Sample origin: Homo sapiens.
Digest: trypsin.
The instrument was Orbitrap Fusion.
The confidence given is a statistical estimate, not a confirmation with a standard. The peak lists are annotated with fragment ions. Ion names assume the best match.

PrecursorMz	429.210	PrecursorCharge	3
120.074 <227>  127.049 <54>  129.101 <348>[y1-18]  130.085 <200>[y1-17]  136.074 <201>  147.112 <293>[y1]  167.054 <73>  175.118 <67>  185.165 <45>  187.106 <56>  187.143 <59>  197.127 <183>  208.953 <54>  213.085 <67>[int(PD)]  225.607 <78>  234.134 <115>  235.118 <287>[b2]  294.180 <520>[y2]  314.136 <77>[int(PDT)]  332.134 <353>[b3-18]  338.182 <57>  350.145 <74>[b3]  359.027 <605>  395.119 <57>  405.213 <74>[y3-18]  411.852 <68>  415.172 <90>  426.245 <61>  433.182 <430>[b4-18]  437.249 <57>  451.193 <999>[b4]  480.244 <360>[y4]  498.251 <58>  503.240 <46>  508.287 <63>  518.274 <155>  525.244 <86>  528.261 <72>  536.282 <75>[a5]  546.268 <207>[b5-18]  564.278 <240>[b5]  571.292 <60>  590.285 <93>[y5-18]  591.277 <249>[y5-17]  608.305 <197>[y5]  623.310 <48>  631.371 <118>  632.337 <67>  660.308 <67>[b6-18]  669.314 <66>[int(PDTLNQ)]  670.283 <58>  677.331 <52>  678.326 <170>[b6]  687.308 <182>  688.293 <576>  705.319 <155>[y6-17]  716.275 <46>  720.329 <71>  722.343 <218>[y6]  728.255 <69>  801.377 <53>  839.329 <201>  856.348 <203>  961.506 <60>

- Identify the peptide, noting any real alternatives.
  HPDTLNQGEFK (prob. 99%)